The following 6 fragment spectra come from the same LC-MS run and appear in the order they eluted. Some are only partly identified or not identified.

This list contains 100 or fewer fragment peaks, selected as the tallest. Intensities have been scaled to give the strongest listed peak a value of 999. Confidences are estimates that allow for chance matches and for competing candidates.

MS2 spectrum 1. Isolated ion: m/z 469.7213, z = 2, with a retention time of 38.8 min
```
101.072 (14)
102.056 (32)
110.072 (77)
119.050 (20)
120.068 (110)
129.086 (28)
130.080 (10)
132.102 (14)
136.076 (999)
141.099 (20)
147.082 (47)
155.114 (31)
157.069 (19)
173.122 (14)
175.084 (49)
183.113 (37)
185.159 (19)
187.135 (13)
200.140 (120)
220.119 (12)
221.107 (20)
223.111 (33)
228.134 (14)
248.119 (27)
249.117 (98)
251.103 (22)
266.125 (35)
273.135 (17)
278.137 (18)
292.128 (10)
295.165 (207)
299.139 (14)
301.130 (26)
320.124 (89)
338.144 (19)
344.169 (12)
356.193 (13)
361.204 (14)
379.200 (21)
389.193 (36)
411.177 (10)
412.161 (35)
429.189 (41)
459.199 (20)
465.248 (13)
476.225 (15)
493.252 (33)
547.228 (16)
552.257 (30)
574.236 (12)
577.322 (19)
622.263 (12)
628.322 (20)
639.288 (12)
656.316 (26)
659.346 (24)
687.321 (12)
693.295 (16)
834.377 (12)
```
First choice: NLQHYYT
Match confidence: 40%
What each peak is:
ion	m/z
y4++	292.13
b2	228.13
b3	356.19
b4	493.25
b5	656.32
y1-H2O	102.06
y5-H2O	693.30
b4-NH3	476.23
b5-NH3	639.29
a2	200.14
a5	628.32
internal QH	266.13
internal HY-CO	273.14
internal HY	301.13
internal QHY	429.19
Imm-Q	101.07
Imm-H	110.07
Imm-Y	136.08

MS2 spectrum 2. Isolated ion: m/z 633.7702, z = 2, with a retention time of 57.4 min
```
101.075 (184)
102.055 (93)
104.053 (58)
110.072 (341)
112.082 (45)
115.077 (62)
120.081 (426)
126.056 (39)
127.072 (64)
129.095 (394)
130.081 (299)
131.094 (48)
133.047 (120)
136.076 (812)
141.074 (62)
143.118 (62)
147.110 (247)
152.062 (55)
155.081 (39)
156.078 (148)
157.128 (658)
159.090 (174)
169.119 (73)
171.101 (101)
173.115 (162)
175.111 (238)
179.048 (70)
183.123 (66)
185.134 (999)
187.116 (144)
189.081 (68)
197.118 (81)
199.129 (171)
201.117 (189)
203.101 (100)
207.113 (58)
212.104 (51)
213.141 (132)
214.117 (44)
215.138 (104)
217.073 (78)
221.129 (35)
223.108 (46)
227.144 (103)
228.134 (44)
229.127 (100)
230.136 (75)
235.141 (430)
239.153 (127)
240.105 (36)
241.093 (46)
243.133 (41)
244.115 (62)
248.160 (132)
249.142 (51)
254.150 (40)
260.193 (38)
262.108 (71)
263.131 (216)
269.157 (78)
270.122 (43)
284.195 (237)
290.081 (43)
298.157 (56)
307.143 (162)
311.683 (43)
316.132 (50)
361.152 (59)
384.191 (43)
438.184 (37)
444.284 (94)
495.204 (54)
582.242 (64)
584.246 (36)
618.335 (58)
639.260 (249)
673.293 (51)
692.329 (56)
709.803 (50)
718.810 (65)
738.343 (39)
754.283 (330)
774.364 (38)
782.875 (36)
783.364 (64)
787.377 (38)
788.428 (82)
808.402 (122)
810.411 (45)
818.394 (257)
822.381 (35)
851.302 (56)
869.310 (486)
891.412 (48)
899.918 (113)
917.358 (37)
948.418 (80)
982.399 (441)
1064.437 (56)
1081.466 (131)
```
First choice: TTFDEAM[Oxidation]ADLH
Match confidence: 35%
What each peak is:
ion	m/z
y1	156.08
y2	269.16
y3	384.19
y6	673.29
y8	917.36
y9	1064.44
b2	203.10
y5-H2O	584.25
Imm-E	102.06
Imm-M	104.05
Imm-H	110.07
Imm-F	120.08

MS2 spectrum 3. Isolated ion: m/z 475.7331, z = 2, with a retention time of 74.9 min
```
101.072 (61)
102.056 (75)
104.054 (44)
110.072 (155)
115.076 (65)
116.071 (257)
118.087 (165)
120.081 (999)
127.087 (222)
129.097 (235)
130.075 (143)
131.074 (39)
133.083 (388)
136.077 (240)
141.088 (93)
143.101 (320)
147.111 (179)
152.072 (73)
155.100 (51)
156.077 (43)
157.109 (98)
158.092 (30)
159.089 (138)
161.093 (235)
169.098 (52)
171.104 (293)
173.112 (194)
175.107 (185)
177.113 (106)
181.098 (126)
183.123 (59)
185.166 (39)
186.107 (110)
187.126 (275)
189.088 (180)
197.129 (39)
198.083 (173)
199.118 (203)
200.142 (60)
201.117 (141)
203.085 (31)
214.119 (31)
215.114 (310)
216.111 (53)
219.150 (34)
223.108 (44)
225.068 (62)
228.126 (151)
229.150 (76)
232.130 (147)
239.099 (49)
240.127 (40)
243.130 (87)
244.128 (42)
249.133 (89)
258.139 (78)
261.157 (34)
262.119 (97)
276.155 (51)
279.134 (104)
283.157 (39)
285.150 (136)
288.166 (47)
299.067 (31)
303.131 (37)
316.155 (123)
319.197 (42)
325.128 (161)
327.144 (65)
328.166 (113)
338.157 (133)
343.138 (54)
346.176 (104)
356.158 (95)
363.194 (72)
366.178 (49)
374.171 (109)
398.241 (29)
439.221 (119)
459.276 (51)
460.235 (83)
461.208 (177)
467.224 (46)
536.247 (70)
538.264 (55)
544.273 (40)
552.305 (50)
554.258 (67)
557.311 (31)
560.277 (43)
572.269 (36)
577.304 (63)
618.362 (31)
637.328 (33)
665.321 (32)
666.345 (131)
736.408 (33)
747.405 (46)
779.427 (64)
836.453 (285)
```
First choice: STGGAPTFNV
Match confidence: 85%
Formula: C41H63N11O15
Source protein: Profilin-1 (PFN1, P07737)
Protein positions: 92-101
What each peak is:
ion	m/z
y1	118.09
y2	232.13
y5	577.30
b2	189.09
b4	303.13
b5	374.17
b7	572.27
y2-H2O	214.12
y5-NH3	560.28
b5-H2O	356.16
b7-H2O	554.26
a2	161.09
a5	346.18
a7	544.27
prec-NH3++	467.22
Imm-F	120.08

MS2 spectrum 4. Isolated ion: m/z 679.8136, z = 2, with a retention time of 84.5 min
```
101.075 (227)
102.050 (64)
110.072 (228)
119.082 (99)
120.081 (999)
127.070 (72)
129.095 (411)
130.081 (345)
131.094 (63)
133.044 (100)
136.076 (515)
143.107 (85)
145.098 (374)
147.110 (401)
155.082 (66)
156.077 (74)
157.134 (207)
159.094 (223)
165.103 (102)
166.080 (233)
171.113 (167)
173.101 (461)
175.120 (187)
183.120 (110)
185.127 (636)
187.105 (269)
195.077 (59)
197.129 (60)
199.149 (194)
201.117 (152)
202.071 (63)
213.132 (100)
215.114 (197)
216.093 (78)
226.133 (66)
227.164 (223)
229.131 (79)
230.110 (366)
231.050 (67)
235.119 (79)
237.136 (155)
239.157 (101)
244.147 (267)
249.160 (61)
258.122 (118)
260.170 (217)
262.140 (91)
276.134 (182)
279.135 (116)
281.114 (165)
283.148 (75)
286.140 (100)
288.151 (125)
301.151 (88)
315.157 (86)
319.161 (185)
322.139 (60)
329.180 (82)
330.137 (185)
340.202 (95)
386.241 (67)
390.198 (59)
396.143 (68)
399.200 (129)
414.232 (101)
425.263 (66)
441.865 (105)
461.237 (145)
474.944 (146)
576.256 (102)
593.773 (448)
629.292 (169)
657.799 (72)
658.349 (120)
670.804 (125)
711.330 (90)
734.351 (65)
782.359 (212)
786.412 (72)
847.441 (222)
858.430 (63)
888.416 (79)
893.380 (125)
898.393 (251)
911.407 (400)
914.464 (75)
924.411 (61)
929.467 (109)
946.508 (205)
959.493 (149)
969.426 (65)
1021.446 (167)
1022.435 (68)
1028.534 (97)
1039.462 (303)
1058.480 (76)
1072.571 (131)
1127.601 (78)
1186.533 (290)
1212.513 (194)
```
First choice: TAFQEALDAAGDK with a sodium ion in place of a proton (+21.982 Da) (unlocalised)
Match confidence: 90%
Source protein: Thioredoxin (TXN, P10599)
Protein positions: 9-21
What each peak is:
ion	m/z
y2	262.14
y3	319.16
y4	390.20
y5	461.24
y7	711.33
y8	782.36
y9	911.41
y10	1039.46
y11	1186.53
y11++	593.77
y12++	629.29
b8	898.39
b9	969.43
b12	1212.51
y3-H2O	301.15
y10-H2O	1021.45
b2-H2O	155.08
a2	145.10
prec-H2O++	670.80
internal ALD[Cation:Na]	322.14
Imm-F	120.08

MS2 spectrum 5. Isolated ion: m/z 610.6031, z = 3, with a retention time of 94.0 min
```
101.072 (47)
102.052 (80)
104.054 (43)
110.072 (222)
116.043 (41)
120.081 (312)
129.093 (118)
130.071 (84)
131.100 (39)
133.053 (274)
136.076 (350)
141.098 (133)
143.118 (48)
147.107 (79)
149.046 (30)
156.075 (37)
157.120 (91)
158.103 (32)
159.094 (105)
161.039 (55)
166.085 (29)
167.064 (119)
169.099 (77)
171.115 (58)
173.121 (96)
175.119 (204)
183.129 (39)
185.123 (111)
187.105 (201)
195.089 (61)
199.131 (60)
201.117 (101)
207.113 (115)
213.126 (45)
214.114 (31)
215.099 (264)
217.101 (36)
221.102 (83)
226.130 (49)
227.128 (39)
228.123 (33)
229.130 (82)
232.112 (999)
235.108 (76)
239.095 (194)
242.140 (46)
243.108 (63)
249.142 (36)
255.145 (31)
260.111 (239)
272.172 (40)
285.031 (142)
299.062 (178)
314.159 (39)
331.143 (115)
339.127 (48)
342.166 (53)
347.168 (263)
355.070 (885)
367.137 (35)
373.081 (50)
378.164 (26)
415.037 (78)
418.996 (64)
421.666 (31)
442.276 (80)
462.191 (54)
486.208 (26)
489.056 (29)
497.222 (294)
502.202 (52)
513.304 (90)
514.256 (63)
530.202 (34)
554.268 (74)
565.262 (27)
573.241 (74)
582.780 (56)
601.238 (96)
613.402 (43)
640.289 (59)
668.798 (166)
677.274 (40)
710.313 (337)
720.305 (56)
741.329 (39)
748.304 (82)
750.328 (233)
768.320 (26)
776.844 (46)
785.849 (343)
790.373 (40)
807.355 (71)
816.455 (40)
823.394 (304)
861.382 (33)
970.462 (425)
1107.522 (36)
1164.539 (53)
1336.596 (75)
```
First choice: C[Carbamidomethyl]VAYGDGHFITFDGDR
Match confidence: 99%
Formula: C80H112N22O26S
Source protein: Mucin-5B (MUC5B, Q9HC84)
Protein positions: 895-910
What each peak is:
ion	m/z
y1	175.12
y3	347.17
y4	462.19
y6	710.31
y7	823.39
y8	970.46
y9	1107.52
y9++	554.27
y10	1164.54
y10++	582.78
y11++	640.29
y12	1336.60
y12++	668.80
y13++	750.33
y14++	785.85
b2	260.11
b3	331.14
y13-H2O++	741.33
y14-H2O++	776.84
b8-H2O++	421.67
a2	232.11
internal VA-CO	143.12
internal VA	171.12
internal GH	195.09
internal AY-CO	207.11
internal AY	235.11
internal GDGH	367.14
Imm-H	110.07
Imm-F	120.08
Imm-Y	136.08

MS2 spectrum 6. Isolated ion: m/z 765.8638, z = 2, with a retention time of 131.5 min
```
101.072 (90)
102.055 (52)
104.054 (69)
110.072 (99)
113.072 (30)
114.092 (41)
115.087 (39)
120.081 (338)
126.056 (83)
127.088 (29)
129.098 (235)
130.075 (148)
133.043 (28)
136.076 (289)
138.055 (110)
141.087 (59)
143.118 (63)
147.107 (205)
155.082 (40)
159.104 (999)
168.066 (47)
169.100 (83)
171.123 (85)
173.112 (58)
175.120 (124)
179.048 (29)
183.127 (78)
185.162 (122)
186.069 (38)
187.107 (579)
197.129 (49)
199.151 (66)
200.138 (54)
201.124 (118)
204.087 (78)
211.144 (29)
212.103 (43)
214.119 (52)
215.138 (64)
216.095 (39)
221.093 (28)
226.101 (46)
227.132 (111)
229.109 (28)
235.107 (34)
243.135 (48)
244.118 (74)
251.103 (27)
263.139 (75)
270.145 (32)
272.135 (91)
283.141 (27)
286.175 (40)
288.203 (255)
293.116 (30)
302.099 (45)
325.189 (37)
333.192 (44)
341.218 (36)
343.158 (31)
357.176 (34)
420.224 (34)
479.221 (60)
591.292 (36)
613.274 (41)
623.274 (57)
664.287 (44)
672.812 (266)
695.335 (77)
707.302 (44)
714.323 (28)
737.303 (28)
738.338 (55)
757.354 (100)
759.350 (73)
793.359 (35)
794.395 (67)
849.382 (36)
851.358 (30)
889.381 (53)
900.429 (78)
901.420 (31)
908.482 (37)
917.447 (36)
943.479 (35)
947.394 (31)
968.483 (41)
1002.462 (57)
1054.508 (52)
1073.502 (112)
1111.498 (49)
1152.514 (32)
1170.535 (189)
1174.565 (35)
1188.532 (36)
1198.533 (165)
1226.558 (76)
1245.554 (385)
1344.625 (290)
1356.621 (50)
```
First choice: SVVGDALEFGNSWK plus a sodium ion in place of a proton (+21.982 Da), site not determined
Match confidence: 90%
Source protein: Mucin-5B (MUC5B, Q9HC84)
Protein positions: 1043-1056
What each peak is:
ion	m/z
y2	333.19
y3	420.22
y5	591.29
y7	889.38
y8	1002.46
y9	1073.50
y10	1188.53
y11	1245.55
y11++	623.27
y12	1344.63
y12++	672.81
b2	187.11
b3	286.18
b8	793.36
b11	1111.50
b12	1198.53
y10-H2O	1170.54
y12-NH3++	664.29
b2-H2O	169.10
b4-H2O	325.19
prec-NH3++	757.35
internal GDAL	357.18
Imm-F	120.08

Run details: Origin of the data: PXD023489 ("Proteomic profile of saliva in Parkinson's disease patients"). Species sampled: Homo sapiens. Experimental condition: material: saliva. The peptides result from digestion with trypsin. What were the spectra measured on? Q Exactive.